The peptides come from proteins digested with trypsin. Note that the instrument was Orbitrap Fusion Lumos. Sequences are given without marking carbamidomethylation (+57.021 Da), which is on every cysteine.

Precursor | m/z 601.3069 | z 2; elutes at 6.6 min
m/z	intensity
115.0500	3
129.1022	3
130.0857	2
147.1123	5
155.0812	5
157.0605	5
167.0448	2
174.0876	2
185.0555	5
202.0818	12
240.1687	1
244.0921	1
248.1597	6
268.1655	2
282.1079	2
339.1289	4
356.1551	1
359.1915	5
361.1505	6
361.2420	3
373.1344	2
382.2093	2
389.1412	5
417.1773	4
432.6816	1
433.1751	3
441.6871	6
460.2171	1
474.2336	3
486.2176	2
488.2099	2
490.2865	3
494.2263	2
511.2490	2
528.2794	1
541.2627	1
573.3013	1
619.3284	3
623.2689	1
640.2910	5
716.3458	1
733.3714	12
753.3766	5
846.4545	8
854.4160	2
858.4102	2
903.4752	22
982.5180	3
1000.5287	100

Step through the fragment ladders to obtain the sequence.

The uncharged mass of the precursor at m/z 601.3069 (2+) is 1200.599 Da.

The y ions, taken from the C-terminus, build up from water plus a proton (19.018):
y1 147.1123: +128.0945 = K
y2 248.1597: +101.0474 = T
y3 361.2420: +113.0823 = L/I
y4 490.2865: +129.0445 = E
y5 619.3284: +129.0419 = E
y6 733.3714: +114.0430 = N
y7 846.4545: +113.0831 = L/I
y8 903.4752: +57.0207 = G
y9 1000.5287: +97.0535 = P
Beyond the last y ion, up to the whole peptide (MH+): 201.08 = a gap that may be N + S (this step gives no order)

b ions, from the N-terminus, starting at a proton (1.007):
b2 202.0818: +201.0745 = a gap that may be N + S (this step gives no order)
b4 356.1551: +154.0733 = a gap that may be G + P (this step gives no order)

That gives [201.0745]PGLNEELTK; these steps do not settle the rest. I and L are not distinguished.

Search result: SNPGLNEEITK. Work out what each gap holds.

201.0745: SN, 201.075 by calculation
The whole peptide comes to 1200.599 Da, against 1200.599 measured.

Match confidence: very high
Peak annotations:
129.1022: y1-18
130.0857: y1-17
147.1123: y1
155.0812: PG internal
174.0876: a2
185.0555: b2-17
202.0818: b2
244.0921: NE internal
248.1597: y2
268.1655: PGL internal
282.1079: b3-17
339.1289: b4-17
356.1551: b4
361.2420: y3
373.1344: NEE internal
382.2093: NPGL internal
486.2176: LNEE internal
490.2865: y4
511.2490: PGLNE internal
619.3284: y5
640.2910: PGLNEE internal
716.3458: y6-17
733.3714: y6
846.4545: y7
903.4752: y8
982.5180: y9-18
1000.5287: y9